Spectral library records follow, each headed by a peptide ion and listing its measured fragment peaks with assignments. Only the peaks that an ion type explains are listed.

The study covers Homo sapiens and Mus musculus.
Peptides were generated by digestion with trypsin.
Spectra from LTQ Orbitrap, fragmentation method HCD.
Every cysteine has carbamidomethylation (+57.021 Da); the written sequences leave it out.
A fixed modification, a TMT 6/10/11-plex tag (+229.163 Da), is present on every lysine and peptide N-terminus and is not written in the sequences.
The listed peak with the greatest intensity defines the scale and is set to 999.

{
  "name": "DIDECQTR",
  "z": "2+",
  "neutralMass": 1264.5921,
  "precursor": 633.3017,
  "m_z": [133.043, 158.092, 175.119, 230.170, 245.076, 259.140, 276.166, 289.096, 345.197, 405.107, 430.285, 458.280, 564.255, 573.307, 674.354, 675.286, 693.296, 702.349, 808.323, 834.384, 862.378, 921.406, 990.437],
  "i": [197, 235, 510, 764, 93, 102, 99, 131, 550, 66, 124, 200, 269, 999, 171, 68, 652, 538, 132, 215, 180, 463, 74],
  "annotation": ["imm(C(cam))", "y1-NH3", "y1", "cleaved tag", "int(DE)", "y2-NH3", "y2", "int(CQ)", "b1", "int(DEC)", "a2", "b2", "y4", "b3", "a4", "y5-H2O", "y5", "b4", "y6", "a5", "b5", "y7", "b6"]
}
Probability correct: 0.99

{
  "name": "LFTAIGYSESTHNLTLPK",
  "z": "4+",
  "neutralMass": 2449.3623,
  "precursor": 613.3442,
  "m_z": [110.071, 120.081, 136.075, 230.170, 237.167, 252.109, 315.259, 343.254, 376.275, 473.328, 490.322, 573.359, 586.411, 591.369, 634.411, 644.396, 662.406, 687.459, 775.490, 800.542, 825.918, 826.419, 832.511, 914.585, 923.978, 924.479, 995.574, 1399.725],
  "i": [197, 159, 266, 249, 241, 56, 43, 112, 360, 999, 105, 86, 75, 226, 60, 114, 514, 78, 136, 48, 85, 102, 216, 43, 52, 66, 39, 40],
  "annotation": ["imm(H)", "imm(F)", "imm(Y)", "cleaved tag", "y2++", "int(HN)", "a1", "b1", "y1", "y2", "b2", "b3-H2O", "y3", "b3", "a4", "b4-H2O", "b4", "y4", "b5", "y5", "b13++", "b13++ isotope", "b6", "y6", "b15-H2O++", "b15-NH3++", "b7", "b11"]
}
Probability correct: 0.99

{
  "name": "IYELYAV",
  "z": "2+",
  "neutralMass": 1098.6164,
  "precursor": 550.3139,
  "m_z": [118.086, 136.076, 189.123, 207.112, 230.170, 235.107, 315.259, 343.254, 478.322, 506.317, 607.365, 635.360, 720.448, 730.432, 748.443, 883.511, 911.506],
  "i": [101, 565, 130, 44, 105, 28, 68, 152, 17, 155, 130, 999, 119, 10, 580, 57, 89],
  "annotation": ["y1", "imm(Y)", "y2", "int(YA-CO)", "cleaved tag", "int(YA)", "a1", "b1", "a2", "b2", "a3", "b3", "a4", "b4-H2O", "b4", "a5", "b5"]
}
Probability correct: 0.99

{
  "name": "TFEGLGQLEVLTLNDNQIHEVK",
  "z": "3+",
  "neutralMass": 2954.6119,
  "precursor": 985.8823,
  "m_z": [110.071, 186.087, 230.170, 243.133, 376.276, 475.345, 586.376, 604.388, 607.329, 664.351, 741.446, 749.440, 777.434, 834.456, 854.528, 934.520, 962.514, 1075.599, 1204.641, 1303.708],
  "i": [422, 207, 879, 157, 695, 619, 125, 499, 322, 585, 550, 143, 668, 400, 149, 165, 999, 249, 563, 207],
  "annotation": ["imm(H)", "int(GQ)", "cleaved tag", "int(LE)", "y1", "y2", "y3-H2O", "y3", "b3", "b4", "y4", "a5", "b5", "b6", "y5", "a7", "b7", "b8", "b9", "b10"]
}
Probability correct: 0.90

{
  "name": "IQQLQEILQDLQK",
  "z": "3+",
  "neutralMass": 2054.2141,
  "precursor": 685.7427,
  "m_z": [230.170, 242.149, 244.092, 258.108, 315.259, 343.254, 357.176, 376.275, 471.312, 504.334, 599.370, 617.417, 712.454, 732.443, 840.512, 843.476, 860.501, 941.557, 969.554, 973.585, 1082.635, 1083.641],
  "i": [823, 187, 145, 202, 134, 270, 153, 868, 362, 590, 965, 428, 599, 424, 393, 158, 241, 131, 999, 201, 184, 201],
  "annotation": ["cleaved tag", "int(QL)", "int(QD)", "int(QE)", "a1", "b1", "int(LQD)", "y1", "b2", "y2", "b3", "y3", "b4", "y4", "b5", "y5-NH3", "y5", "a6", "b6", "y6", "b7", "b7 isotope"]
}
Probability correct: 0.99